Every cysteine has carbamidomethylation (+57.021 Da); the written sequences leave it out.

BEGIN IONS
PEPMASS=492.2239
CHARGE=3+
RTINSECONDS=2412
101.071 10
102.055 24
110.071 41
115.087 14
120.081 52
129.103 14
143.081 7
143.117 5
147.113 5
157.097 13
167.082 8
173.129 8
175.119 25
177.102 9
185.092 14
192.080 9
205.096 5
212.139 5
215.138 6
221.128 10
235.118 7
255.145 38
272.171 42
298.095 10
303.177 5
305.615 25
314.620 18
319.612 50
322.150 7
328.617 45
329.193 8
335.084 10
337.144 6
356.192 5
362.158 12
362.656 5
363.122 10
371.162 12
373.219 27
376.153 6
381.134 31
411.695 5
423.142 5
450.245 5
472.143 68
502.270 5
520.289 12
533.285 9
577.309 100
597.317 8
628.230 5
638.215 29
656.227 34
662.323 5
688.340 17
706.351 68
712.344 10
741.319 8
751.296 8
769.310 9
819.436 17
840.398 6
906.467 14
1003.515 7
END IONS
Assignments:
immonium E	102.055
immonium H	110.071
immonium F	120.081
PS-28 internal	157.097
PS-18 internal	167.082
y_1	175.119
GF-28 internal	177.102
PS internal	185.092
GF internal	205.096
HP internal	235.118
y_2-17	255.145
y_2	272.171
CH internal	298.095
b_5-18^2	319.612
HPS internal	322.150
b_5^2	328.617
b_2	335.084
y_3-17	356.192
y_3	373.219
b_6-18^2	376.153
b_3	472.143
y_4	520.289
y_5	577.309
a_5	628.230
b_5-18	638.215
b_5	656.227
y_6-18	688.340
y_6	706.351
a_6	741.319
b_6-18	751.296
b_6	769.310
y_7	819.436
y_8	906.467
y_9	1003.515
Top candidate: [Carbamyl]-MCHPSIEGFTPR (99%)
PTMs: carbamylation on the N-terminus; Elemental formula: C62H95N19O19S2; Intensity explained: 75%; Backbone bonds with an ion: 10 of 11; Species: Homo sapiens; Observed mass: 1473.650 Da; Order taken from the database: M1-C2

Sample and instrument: Material from Homo sapiens was analysed. Recorded for this sample: material: liver tissue; method: LC-MS/MS, Q Exactive HF. The proteins underwent trypsin digestion. The peptide ions were fragmented by HCD.